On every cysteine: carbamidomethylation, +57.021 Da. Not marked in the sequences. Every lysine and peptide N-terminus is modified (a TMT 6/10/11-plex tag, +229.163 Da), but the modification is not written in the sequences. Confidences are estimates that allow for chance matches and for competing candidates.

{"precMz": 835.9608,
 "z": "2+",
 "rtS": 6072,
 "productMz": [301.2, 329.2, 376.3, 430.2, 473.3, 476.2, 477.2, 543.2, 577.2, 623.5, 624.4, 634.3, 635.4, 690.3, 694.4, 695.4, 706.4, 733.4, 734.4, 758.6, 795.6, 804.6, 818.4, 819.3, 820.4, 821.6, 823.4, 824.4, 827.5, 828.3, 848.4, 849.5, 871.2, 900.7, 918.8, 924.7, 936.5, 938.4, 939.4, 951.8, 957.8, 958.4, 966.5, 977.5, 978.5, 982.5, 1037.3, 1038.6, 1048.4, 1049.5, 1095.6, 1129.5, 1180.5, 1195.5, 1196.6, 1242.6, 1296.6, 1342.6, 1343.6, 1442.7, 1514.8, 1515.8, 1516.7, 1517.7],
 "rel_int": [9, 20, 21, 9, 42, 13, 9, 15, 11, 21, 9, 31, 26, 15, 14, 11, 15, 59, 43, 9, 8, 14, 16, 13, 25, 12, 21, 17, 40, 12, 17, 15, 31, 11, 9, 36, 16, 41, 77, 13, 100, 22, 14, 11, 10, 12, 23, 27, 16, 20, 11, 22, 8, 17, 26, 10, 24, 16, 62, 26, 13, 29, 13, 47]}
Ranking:
1. VFFAEDVGSNK (confidence 0.99)
Molecular formula: C71[13C]8H121N15[15N]2O22 | Monoisotopic mass: 1669.9081 Da | Precursor error: -0.6 ppm | Intensity explained: 24% | Cleavages seen: 9 of 10 | Protein's organism: Homo sapiens | Termini: one end was not made by the enzyme
Fragment assignments: 301.2 (a1), 329.2 (b1), 376.3 (y1), 476.2 (b2), 577.2 (y3), 623.5 (b3), 624.4 (b3 isotope), 634.3 (y4), 694.4 (b4), 733.4 (y5), 823.4 (b5), 848.4 (y6), 938.4 (b6), 977.5 (y7), 1048.4 (y8), 1195.5 (y9), 1342.6 (y10)

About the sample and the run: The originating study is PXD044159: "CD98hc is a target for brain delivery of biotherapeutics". The sample originates from Homo sapiens. Cleavage enzyme: trypsin. How were the spectra acquired? On Orbitrap Fusion, using CID. Low-resolution MS/MS; allow 0.5 m/z on fragment masses.